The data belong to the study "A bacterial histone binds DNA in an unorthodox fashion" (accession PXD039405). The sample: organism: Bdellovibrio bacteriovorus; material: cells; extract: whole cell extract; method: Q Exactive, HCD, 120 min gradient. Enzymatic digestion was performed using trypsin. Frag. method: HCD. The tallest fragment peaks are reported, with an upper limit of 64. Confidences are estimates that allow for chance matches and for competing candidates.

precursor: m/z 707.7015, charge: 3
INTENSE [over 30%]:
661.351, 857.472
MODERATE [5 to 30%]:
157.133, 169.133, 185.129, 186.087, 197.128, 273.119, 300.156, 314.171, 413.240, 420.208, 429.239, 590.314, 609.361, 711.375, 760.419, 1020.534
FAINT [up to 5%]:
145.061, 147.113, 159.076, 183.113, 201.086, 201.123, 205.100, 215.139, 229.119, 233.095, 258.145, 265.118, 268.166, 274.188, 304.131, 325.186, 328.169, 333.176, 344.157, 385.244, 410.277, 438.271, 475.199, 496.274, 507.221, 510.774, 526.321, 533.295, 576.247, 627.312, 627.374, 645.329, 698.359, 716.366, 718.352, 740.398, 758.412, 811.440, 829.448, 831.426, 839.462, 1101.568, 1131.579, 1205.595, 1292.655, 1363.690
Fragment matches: y(1) at 147.113; y(3) at 333.176; y(4) at 420.208; y(5) at 533.295; y(6) at 590.314; y(7) at 661.351; y(8) at 760.419; y(9) at 857.472; y(9)^2 at 429.239; y(10) at 1020.534; y(10)^2 at 510.774; y(13) at 1292.655; y(14) at 1363.690; b(2) at 185.129; b(3) at 314.171; b(4) at 413.240; b(5) at 526.321; b(6) at 627.374; b(7) at 758.412; b(8) at 829.448; b(11) at 1101.568; y(2)-18 at 258.145; y(9)-18 at 839.462; b(6)-18 at 609.361; b(7)-18 at 740.398; b(8)-18 at 811.440; a(2) at 157.133; a(4) at 385.244; int(SG) at 145.061; int(AS) at 159.076; int(PV-28) at 169.133; int(LS-18) at 183.113; int(GQ) at 186.087; int(PV) at 197.128; int(AE) at 201.086; int(LS) at 201.123; int(TM-28) at 205.100; int(LT) at 215.139; int(EV) at 229.119; int(TM) at 233.095; int(PVA) at 268.166; int(SGQ) at 273.119; int(AEV) at 300.156; int(TMA) at 304.131; int(PVAG) at 325.186; int(ASGQ) at 344.157; int(PVAGL) at 438.271
Peptide matches:
#1 LAEVLTMASGQYPVAGLSGEK, 99%
Modifications: none
Monoisotopic mass: 2120.0824 Da
Error: +0.1 ppm
Matched intensity: 89%
Bond coverage: 16 of 20
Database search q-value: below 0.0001
Residues the ladder does not order: L1-A2, S9-Q11, G19-E20